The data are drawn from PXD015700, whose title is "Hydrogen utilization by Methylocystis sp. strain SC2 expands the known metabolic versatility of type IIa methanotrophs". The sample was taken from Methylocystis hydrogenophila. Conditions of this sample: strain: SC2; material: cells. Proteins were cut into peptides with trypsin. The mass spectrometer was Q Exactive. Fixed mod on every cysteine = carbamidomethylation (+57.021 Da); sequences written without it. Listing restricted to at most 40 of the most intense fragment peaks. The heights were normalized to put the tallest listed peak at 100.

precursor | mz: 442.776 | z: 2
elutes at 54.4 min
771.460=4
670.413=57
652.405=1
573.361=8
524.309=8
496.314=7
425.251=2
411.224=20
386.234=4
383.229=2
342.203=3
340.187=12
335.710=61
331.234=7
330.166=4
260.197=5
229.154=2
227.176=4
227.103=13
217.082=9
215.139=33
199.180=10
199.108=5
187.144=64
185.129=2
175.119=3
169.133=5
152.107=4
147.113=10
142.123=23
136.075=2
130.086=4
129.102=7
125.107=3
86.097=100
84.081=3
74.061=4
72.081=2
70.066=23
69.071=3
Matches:
* ITPELALK	99%
Chemical formula: C41H73N9O12 | Matched intensity: 84% | Backbone bonds with an ion: 6 of 7 | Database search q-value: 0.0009 | Observed mass: 883.537 Da | Residues whose order the peaks leave open: E4-L5
Matched peaks: 70.066 imm. P, 74.061 imm. T, 84.081 imm. K-NH3, 86.097 imm. L/I, 129.102 y1-H2O, 130.086 y1-NH3, 147.113 y1, 185.129 int LA, 187.144 a2, 199.108 int TP, 215.139 b2, 227.103 int PE, 260.197 y2, 331.234 y3, 335.710 y6++, 340.187 int PEL, 386.234 y7++, 411.224 int PELA, 524.309 int PELAL, 573.361 y5, 652.405 y6-H2O, 670.413 y6, 771.460 y7